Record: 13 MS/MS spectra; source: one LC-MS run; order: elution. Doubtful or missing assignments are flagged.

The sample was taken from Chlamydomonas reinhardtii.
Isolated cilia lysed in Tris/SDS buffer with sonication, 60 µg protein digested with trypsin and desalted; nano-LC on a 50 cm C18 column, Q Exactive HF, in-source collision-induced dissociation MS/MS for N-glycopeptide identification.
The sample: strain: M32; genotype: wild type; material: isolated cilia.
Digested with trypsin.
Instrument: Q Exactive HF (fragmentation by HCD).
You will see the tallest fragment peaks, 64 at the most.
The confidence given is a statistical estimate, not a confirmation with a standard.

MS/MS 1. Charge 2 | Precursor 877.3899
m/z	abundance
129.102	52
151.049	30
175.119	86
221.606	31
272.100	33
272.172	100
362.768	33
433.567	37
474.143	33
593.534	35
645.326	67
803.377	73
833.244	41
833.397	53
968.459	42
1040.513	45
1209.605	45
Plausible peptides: {"DGGDEAAVAAHDAGSSPAR": "80%"}
Assigned peaks:
175.119,y1
474.143,b5
645.326,y7
968.459,y10
1209.605,y13

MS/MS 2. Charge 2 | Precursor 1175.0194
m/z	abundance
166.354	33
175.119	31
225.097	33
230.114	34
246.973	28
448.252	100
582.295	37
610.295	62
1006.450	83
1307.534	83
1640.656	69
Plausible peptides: {"TGAVGSHVFADGEDGEEQDVSSR": "90%"}
Assigned peaks:
175.119,y1
225.097,SH internal
230.114,b3
448.252,y4
610.295,b7
1006.450,y9
1307.534,y12
1640.656,y15

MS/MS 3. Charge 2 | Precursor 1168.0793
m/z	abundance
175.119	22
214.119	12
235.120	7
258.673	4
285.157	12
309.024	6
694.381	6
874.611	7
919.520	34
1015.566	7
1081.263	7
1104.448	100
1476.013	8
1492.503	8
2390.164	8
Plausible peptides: {"AAAAAEESGEEITADPKPHVWR": "60%"}
Assigned peaks:
175.119,y1
214.119,b3
285.157,b4
694.381,y5

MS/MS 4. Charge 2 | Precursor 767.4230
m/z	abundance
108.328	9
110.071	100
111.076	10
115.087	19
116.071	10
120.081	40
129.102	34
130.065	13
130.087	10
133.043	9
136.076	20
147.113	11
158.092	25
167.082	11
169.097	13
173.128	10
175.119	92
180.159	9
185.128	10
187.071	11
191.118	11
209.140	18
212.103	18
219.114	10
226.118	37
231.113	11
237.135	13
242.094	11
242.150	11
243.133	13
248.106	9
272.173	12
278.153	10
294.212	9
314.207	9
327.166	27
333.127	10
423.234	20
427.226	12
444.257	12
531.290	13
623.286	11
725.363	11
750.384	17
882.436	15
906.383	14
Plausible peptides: {"PQTLVLDHVSPATR": "65%"}
Assigned peaks:
110.071,immonium H
111.076,immonium H 13C
158.092,y1-NH3
169.097,PA internal
175.119,y1
209.140,HV-CO internal
226.118,b2
237.135,HV internal
314.207,TLV internal
327.166,b3
427.226,y4-NH3
444.257,y4
531.290,y5
750.384,y7-NH3
882.436,y8

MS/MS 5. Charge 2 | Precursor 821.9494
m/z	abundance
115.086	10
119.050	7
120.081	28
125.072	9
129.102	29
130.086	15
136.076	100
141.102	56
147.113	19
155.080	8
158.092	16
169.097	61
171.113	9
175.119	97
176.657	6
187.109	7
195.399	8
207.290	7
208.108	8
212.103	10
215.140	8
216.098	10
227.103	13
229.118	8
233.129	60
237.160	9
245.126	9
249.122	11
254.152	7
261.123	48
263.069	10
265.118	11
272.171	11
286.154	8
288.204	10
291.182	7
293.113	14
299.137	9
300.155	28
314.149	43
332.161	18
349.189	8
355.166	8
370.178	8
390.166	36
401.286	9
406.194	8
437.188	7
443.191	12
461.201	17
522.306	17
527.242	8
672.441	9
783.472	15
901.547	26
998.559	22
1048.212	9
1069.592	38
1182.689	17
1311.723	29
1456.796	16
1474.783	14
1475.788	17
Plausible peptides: {"APYELAD(-18.01)TQTGILLR": "90%"}
Assigned peaks:
136.076,immonium Y
141.102,a2
158.092,y1-NH3
169.097,b2
171.113,GI internal
175.119,y1
233.129,PY-CO internal
261.123,PY internal
265.118,YE-CO internal
288.204,y2
293.113,YE internal
314.149,b3-H2O
332.161,b3
390.166,PYE internal
401.286,y3
406.194,YEL internal
443.191,b4-H2O
461.201,b4
672.441,y6
783.472,y7-NH3
901.547,y8
998.559,y9
1069.592,y10
1182.689,y11
1311.723,y12
1456.796,y13-H2O
1474.783,y13
1475.788,y13 13C

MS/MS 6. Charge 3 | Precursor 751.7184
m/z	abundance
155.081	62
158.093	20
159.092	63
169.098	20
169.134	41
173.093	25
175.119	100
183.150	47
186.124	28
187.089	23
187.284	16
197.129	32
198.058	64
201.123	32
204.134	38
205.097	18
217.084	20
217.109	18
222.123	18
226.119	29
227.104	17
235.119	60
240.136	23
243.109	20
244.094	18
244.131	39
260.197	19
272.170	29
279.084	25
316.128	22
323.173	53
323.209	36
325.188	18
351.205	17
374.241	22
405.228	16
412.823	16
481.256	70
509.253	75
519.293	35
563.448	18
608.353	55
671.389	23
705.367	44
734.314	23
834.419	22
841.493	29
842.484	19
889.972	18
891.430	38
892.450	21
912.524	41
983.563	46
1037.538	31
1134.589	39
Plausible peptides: {"PPQPVWEGPLDEDGKPHGLGK": "90%"}
Assigned peaks:
159.092,immonium W
186.124,y2-H2O
204.134,y2
323.173,b3
325.188,QPV internal
374.241,y4
405.228,PHGL internal
519.293,b5
608.353,y6
705.367,b6
834.419,b7
891.430,b8
1037.538,y10

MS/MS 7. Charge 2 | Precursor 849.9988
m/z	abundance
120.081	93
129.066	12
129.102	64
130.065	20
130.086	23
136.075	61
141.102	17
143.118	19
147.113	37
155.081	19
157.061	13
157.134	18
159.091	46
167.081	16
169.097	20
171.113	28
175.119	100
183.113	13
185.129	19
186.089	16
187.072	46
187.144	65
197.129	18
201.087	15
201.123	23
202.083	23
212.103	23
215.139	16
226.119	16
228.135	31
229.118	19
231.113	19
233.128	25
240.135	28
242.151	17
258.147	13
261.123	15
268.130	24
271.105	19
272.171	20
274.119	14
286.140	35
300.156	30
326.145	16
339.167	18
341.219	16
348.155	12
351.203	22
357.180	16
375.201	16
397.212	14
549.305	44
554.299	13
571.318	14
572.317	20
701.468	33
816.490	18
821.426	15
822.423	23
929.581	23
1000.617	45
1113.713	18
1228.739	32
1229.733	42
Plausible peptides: {"EGVALDIALDSVVLKR with an M+1 precursor": "99%"}
Assigned peaks:
175.119,y1
187.072,b2
228.135,GVA internal
258.147,a3
268.130,b3-H2O
286.140,b3
300.156,ALD internal
339.167,b4-H2O
341.219,GVAL internal
357.180,b4
701.468,y6
816.490,y7
929.581,y8
1000.617,y9
1113.713,y10
1228.739,y11
1229.733,y11 13C

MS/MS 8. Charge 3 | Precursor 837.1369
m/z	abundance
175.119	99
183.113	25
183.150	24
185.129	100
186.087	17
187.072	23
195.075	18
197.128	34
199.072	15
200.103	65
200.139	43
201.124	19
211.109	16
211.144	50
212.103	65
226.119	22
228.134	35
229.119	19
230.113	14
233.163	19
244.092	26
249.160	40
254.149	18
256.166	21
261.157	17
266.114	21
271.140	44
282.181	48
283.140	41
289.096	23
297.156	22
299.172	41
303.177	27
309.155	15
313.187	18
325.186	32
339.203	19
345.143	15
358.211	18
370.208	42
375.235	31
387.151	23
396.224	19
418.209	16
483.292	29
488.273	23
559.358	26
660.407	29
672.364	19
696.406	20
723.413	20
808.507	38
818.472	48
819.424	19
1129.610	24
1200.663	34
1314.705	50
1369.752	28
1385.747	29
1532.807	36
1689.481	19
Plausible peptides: {"LAAQVVNPALFANAN(-17.03)LTSATAITVR": "70%"}
Assigned peaks:
175.119,y1
185.129,b2
256.166,b3
271.140,AAQ internal
282.181,PAL internal
283.140,NPA internal
299.172,AQV internal
313.187,VVN internal
358.211,y3-NH3
370.208,AAQV internal
375.235,y3
396.224,NPAL internal
483.292,b5
559.358,y5
660.407,y6
696.406,b7
818.472,y8
1200.663,y12
1314.705,y13
1385.747,y14
1532.807,y15

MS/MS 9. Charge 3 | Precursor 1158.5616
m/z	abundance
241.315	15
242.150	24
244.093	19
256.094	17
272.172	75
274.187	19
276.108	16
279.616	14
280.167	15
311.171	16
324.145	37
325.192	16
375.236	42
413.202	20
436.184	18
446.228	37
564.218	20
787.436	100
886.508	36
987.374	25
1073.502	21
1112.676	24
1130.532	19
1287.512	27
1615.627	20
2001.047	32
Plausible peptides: {"HWMDSGSGESAAAAIPESANFNEIIVPTVDTVR with an M+2 precursor": "85%"}
Assigned peaks:
244.093,NE internal
274.187,y2
324.145,b2
375.236,y3
564.218,b11-H2O++
787.436,y7
886.508,y8
987.374,b9
1112.676,y10
1287.512,b13
2001.047,y18

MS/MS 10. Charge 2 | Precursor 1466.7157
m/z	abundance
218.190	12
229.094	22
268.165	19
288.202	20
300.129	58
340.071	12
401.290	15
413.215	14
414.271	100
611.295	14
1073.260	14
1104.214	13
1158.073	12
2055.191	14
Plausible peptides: {"NNAIVGNIGHFDNEVDM(+15.99)AGLYAWPGIK with an M+1 precursor": "50%", "NNAIVGNIGHFDN(+0.98)EVDM(+15.99)AGLYAWPGIK": "5%"}
A deamidated peptide is hard to tell from a heavier isotope of the unmodified one.
Assigned peaks (best match):
229.094,b2
268.165,PGI internal
300.129,b3
413.215,b4
414.271,y4

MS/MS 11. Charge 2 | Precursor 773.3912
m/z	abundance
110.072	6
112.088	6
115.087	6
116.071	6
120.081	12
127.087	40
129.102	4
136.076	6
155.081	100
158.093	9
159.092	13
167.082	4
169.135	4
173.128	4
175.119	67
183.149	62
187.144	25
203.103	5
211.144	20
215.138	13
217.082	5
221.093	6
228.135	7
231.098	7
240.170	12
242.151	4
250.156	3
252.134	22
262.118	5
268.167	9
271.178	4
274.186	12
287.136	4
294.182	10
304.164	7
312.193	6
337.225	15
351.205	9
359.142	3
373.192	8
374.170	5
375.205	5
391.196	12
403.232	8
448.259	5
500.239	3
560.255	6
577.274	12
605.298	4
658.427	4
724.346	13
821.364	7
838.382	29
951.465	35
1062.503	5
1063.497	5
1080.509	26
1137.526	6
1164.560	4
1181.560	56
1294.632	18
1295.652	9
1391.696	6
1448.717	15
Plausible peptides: {"PGPLTELNFWSER": "99%"}
Assigned peaks:
112.088,immonium R-NH3
120.081,immonium F
127.087,a2
155.081,b2
158.093,y1-NH3
159.092,immonium W
175.119,y1
183.149,PL-CO internal
187.144,LT-CO internal
203.103,TE-CO internal
211.144,PL internal
215.138,LT internal
217.082,SE internal
228.135,LN internal
231.098,TE internal
252.134,b3
262.118,NF internal
268.167,GPL internal
287.136,y2-NH3
294.182,PLT-H2O internal
304.164,y2
312.193,PLT internal
374.170,y3-NH3
375.205,LNF internal
391.196,y3
448.259,b5-H2O
577.274,y4
724.346,y5
821.364,y6-NH3
838.382,y6
951.465,y7
1062.503,y8-H2O
1063.497,y8-NH3
1080.509,y8
1181.560,y9
1294.632,y10
1391.696,y11
1448.717,y12

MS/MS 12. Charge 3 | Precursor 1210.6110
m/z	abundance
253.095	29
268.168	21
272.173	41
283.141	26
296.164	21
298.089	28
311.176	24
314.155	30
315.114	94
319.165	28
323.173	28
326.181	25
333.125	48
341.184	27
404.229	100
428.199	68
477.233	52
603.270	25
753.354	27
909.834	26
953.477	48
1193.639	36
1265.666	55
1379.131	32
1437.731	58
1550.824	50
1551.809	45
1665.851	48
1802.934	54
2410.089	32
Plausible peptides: {"NMSLITLAAQQGGDGAGAGLHDITAGGVVTVSFDATGR with an M+1 precursor": "55%"}
Assigned peaks:
253.095,HD internal
315.114,b3-H2O
333.125,b3
404.229,y4
428.199,b4-H2O
477.233,y9++
753.354,y7
953.477,y9
1265.666,y13
1437.731,y15
1550.824,y16
1665.851,y17
1802.934,y18

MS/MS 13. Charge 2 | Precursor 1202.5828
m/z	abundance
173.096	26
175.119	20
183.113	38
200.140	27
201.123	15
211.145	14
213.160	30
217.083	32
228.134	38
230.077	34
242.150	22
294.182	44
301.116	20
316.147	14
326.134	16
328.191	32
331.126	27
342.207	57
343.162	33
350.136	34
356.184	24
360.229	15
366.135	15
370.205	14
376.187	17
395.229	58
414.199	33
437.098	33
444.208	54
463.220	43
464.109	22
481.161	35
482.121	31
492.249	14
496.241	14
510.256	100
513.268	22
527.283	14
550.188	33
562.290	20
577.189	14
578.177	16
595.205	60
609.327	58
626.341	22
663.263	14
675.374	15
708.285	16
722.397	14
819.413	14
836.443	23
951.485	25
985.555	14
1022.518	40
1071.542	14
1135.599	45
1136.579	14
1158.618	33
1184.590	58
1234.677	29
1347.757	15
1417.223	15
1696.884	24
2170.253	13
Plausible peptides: {"LC(+47.98)TDNISDFIVLADNLVDTFK": "85%"}
Assigned peaks:
294.182,y2
301.116,ADN internal
331.126,TDN internal
343.162,DNI internal
350.136,SDF internal
360.229,FIV internal
366.135,b3
376.187,DFI internal
395.229,y3
414.199,LADN internal
444.208,TDNI internal
463.220,ISDF internal
481.161,b4
482.121,C(+47.98)TDN internal
492.249,y4-H2O
510.256,y4
577.189,b5-H2O
578.177,b5-NH3
595.205,b5
609.327,y5
708.285,b6
836.443,y7
951.485,y8
1022.518,y9
1135.599,y10
1234.677,y11
1347.757,y12
1696.884,y15